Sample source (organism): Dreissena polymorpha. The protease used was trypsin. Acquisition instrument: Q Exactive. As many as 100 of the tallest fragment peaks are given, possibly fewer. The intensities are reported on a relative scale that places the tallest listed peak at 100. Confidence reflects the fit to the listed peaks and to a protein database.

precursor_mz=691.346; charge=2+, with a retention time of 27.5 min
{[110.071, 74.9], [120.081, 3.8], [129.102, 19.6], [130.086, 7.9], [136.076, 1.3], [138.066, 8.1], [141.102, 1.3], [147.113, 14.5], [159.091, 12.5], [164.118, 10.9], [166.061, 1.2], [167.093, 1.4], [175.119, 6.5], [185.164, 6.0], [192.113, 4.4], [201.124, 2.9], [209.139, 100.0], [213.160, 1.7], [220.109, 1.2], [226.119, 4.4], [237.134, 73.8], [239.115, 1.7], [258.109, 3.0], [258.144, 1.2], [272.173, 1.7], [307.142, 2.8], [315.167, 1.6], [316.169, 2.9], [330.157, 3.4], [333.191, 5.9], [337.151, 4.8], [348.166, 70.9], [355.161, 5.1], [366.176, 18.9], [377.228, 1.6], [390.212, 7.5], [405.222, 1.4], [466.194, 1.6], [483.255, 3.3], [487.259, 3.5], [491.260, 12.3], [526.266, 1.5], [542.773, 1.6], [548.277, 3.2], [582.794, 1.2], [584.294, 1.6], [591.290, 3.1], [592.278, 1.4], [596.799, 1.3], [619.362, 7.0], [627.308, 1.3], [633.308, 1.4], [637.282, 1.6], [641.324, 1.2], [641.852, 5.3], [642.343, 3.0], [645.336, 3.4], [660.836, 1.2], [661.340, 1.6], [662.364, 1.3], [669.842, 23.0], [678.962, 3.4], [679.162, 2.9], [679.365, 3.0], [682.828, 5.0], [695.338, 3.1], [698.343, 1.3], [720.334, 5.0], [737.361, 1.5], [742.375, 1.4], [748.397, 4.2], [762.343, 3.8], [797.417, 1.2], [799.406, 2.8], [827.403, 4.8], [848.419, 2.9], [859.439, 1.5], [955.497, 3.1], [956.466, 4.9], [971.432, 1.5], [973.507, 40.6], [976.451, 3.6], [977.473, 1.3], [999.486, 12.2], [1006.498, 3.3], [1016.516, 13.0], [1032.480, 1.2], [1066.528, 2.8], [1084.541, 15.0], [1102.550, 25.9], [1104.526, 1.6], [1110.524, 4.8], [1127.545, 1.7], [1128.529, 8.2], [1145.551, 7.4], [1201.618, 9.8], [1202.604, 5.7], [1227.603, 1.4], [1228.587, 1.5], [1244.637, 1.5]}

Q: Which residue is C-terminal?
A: It is arginine (R).

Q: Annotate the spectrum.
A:
mz,ion
110.071,imm(H)
175.119,y1+
209.139,a2+
237.134,b2+
405.222,y3+
682.828,prec-NH3++
848.419,b9+
859.439,y7+
977.473,b10+
1127.545,y11-H2O+
1128.529,y11-NH3+
1145.551,y11+
1227.603,y12-NH3+
1244.637,y12+

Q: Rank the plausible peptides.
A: HVGGATDPIEVMR
Certainty: very likely, 90%

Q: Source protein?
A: hydroxyacylglutathione hydrolase (DPMN_062959, A0A9D4HKM3), residues 265 to 277 (shared; other genes: 1).

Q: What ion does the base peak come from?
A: m/z 209.139, ion a2+, the first 2 residues (HV), charge 1+, minus CO.